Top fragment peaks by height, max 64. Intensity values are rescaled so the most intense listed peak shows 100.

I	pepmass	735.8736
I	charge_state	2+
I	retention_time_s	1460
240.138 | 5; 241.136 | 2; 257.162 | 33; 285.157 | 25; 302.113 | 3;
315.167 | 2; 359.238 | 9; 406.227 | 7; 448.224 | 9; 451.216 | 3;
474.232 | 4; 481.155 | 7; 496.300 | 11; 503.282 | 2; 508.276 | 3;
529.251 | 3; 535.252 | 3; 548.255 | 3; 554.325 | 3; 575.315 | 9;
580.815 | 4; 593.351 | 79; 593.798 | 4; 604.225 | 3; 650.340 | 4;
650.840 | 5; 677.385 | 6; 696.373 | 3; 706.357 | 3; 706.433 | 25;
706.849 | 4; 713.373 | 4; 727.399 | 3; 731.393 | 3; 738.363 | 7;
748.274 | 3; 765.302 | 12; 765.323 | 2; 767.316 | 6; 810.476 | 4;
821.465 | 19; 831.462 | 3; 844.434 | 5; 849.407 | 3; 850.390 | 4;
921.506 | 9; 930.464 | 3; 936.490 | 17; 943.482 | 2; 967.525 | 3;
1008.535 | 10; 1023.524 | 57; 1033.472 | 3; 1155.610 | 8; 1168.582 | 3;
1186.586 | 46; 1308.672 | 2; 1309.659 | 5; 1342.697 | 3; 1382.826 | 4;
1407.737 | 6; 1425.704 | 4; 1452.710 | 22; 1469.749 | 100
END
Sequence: [Carbamidomethyl]-NLYSDDIPHALR - more likely than not
Neutral mass: 1469.733 Da
Interpreted peaks: 257.162 -> a(2); 285.157 -> b(2); 359.238 -> y(3); 448.224 -> b(3); 481.155 -> int(YSDD); 496.300 -> y(4); 535.252 -> b(4); 593.351 -> y(5); 593.798 -> y(10)++; 650.340 -> y(11)++; 650.840 -> y(11)++ isotope; 706.433 -> y(6); 748.274 -> b(6)-NH3; 765.302 -> b(6); 821.465 -> y(7); 936.490 -> y(8); 1023.524 -> y(9); 1168.582 -> y(10)-H2O; 1186.586 -> y(10)

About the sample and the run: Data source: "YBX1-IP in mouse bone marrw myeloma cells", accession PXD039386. The biological material was derived from Mus musculus. The sample: material: bone marrow myeloma cells; treatment: immunoprecipitation with anti-YBX1 antibody; extract: YBX1 immunoprecipitate, in-gel trypsin digest. Digestion enzyme: trypsin. Acquisition details: instrument Q Exactive HF, fragmentation CID.